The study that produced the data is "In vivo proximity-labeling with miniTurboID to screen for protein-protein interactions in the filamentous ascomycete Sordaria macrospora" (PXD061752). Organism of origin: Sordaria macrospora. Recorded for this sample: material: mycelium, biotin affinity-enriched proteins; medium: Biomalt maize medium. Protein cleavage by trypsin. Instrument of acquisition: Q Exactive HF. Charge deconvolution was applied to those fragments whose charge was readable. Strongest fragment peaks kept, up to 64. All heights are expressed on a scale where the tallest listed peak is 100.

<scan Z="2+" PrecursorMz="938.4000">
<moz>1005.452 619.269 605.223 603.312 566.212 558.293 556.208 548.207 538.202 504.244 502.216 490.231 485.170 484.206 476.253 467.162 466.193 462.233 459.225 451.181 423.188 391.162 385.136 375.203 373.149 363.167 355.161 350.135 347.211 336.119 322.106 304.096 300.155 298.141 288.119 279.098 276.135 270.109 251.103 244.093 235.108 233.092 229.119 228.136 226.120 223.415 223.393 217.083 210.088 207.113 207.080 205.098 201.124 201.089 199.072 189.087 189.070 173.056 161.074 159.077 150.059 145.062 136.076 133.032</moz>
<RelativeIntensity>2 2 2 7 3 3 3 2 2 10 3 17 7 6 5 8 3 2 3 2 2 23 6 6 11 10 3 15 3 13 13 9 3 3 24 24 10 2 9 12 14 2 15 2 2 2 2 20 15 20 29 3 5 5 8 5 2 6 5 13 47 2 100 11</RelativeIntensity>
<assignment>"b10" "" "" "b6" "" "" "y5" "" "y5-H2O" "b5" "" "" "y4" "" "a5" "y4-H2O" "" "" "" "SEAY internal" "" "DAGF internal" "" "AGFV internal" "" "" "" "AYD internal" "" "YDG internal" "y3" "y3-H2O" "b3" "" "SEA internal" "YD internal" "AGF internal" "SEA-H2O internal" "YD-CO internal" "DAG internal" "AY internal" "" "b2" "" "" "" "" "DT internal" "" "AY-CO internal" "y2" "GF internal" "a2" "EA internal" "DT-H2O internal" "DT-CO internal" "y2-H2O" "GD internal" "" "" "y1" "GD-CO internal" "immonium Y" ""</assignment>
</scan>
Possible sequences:
* IDAGFVEGDTVSEAYDGM | 0.99
Modifications: none; Precursor mass error: -1.4 ppm; Share of listed intensity explained: 78%; Cleavages seen: 10 of 17; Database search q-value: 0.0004; From protein: Uncharacterized protein (SMACR_01282, A0A8S8ZXI4); Protein's organism: Sordaria macrospora; Precursor neutral mass: 1874.785 Da; Peptide ends: one end was not made by the enzyme; Stretches of unproven order: I1-D2, G4-F5, E7-T10, V11-E13